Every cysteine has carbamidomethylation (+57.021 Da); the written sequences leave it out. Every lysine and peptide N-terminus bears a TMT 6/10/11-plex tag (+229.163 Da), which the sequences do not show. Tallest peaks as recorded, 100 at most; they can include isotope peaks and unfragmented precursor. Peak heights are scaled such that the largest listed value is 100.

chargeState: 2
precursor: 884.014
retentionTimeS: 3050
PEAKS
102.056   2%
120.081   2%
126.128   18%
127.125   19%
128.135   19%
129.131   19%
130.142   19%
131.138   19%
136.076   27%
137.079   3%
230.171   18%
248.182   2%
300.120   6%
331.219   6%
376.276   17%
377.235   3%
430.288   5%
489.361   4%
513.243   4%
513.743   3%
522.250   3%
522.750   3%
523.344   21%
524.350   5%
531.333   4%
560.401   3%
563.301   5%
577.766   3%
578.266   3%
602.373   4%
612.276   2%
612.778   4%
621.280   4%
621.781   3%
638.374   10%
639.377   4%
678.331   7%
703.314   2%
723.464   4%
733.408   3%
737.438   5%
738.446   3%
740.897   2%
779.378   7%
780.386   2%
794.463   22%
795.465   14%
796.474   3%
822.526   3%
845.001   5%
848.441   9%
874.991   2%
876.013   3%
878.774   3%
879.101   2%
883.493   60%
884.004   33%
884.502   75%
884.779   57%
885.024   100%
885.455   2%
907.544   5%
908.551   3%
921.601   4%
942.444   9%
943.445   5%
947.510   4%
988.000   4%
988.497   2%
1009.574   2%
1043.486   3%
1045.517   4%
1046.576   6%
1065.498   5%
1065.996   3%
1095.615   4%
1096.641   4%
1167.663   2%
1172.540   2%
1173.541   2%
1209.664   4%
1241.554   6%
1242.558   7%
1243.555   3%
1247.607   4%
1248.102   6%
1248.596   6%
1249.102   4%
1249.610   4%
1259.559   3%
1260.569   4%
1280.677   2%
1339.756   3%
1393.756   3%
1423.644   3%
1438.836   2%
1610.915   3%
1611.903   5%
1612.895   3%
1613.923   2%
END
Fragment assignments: {"376.276": "y1 +K", "489.361": "y2 +L", "560.401": "y3 +A", "723.464": "y4 +Y", "822.526": "y5 +V", "921.601": "y6 +V", "331.219": "b1 +T", "430.288": "b2 +V", "531.333": "b3 +T", "602.373": "b4 +A", "136.076": "Y immonium", "230.171": "whole tag", "126.128": "reporter", "127.125": "reporter", "128.135": "reporter", "129.131": "reporter", "130.142": "reporter", "131.138": "reporter", "137.079": "Y immonium isotope"}
ID: TVTAM[+15.9949]D[-18.0106]VVYALK (confidence 0.90)
Modified residues: oxidation on M5 and dehydration on D6
Chemical formula: C75[13C]8H137N15[15N]2O22S
Monoisotopic mass: 1766.0054 Da
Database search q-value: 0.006
Protein match: Histone H4 (H4c2, P62804)
Order not fixed by the main ion series: M5-D6

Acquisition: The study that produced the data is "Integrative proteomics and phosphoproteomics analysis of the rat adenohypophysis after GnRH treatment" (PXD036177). Taxon: Rattus norvegicus. The sample: material: adenohypophysis; multiplexed conditions: negative control and GnRH (gonadorelin) treated. The protein sample was treated with trypsin for digestion. The instrument was Q Exactive HF, and the fragmentation method was HCD.